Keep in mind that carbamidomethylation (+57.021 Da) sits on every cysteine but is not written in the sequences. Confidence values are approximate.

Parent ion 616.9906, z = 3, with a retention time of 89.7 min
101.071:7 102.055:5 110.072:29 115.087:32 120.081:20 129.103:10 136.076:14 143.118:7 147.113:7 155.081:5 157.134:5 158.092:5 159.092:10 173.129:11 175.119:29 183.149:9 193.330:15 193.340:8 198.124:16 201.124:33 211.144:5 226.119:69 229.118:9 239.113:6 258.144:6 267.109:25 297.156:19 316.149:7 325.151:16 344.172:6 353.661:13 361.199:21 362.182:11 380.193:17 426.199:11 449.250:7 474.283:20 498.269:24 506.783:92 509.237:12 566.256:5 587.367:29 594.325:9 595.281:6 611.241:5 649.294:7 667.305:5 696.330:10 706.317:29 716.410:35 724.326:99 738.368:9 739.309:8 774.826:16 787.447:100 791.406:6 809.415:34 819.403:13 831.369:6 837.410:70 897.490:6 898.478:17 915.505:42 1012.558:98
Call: HEIEGTGLPQAQ(+0.98)LLWR
Chance of being right: 0.99
Molecular formula: C83H129N23O25
Calculated monoisotopic mass: 1847.9530 Da
Mass error: -1.6 ppm
Share of listed intensity explained: 80%
Cleavages seen: 14 of 15
Protein match: Protein Niban 2 (NIBAN2, Q96TA1)
Taxon: Homo sapiens
Observed mass: 1847.950 Da
Peak identities:
101.071 7 immonium Q
102.055 5 immonium E
110.072 29 immonium H
115.087 32 ?
120.081 20 ?
129.103 10 ?
136.076 14 ?
143.118 7 ?
147.113 7 ?
155.081 5 ?
157.134 5 ?
158.092 5 y1-NH3
159.092 10 immonium W
173.129 11 ?
175.119 29 y1
183.149 9 int(LP-CO)
193.330 15 ?
193.340 8 ?
198.124 16 int(PQ-CO)
201.124 33 ?
211.144 5 int(LP)
226.119 69 int(PQ)
229.118 9 ?
239.113 6 a2
258.144 6 ?
267.109 25 b2
297.156 19 int(PQA)
316.149 7 ?
325.151 16 b6-H2O^2+
344.172 6 y2-NH3
353.661 13 b7-H2O^2+
361.199 21 y2
362.182 11 b3-H2O
380.193 17 b3
426.199 11 int(PQAQ(+0.98))
449.250 7 ?
474.283 20 y3
498.269 24 y8-NH3^2+
506.783 92 y8^2+
509.237 12 b4
566.256 5 b5
587.367 29 y4
594.325 9 ?
595.281 6 ?
611.241 5 ?
649.294 7 b6-H2O
667.305 5 b6
696.330 10 a7
706.317 29 b7-H2O
716.410 35 y5
724.326 99 b7
738.368 9 ?
739.309 8 ?
774.826 16 ?
787.447 100 y6
791.406 6 ?
809.415 34 a8
819.403 13 b8-H2O
831.369 6 ?
837.410 70 b8
897.490 6 ?
898.478 17 y7-NH3
915.505 42 y7
1012.558 98 y8

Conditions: In terms of species, the sample is from Homo sapiens. The sample: material: saliva; clinical group: healthy; fraction: 2. Digest: trypsin. Fragmentation = HCD.